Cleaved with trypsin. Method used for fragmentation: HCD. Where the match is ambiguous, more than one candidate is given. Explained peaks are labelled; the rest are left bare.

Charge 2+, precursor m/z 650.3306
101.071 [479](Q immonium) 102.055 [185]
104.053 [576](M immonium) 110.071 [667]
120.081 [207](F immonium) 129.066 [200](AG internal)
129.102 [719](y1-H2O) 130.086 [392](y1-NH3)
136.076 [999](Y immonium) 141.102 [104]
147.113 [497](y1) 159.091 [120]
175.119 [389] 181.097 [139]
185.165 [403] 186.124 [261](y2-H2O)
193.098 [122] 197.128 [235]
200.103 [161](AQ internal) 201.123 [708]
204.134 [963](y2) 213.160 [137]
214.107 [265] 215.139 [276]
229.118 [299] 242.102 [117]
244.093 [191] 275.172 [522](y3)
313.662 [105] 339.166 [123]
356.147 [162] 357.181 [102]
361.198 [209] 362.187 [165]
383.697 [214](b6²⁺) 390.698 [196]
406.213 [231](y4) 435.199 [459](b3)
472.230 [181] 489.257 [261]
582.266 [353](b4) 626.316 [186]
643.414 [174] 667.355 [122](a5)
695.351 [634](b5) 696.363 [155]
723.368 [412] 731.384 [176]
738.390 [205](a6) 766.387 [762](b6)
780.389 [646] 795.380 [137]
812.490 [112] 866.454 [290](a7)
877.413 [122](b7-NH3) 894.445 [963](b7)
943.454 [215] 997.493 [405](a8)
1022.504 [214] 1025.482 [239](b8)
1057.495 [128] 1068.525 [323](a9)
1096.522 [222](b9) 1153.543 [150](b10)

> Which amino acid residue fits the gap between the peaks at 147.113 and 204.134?
Gap of 57.021 observed, consistent with residue mass 57.021 for glycine (G).

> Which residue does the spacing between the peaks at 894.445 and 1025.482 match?
Peak-to-peak difference 131.037; matches methionine (M), residue mass 131.040.

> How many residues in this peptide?
The peptide has 11 residues.

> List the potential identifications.
RYDFLAQMAGK, 0.99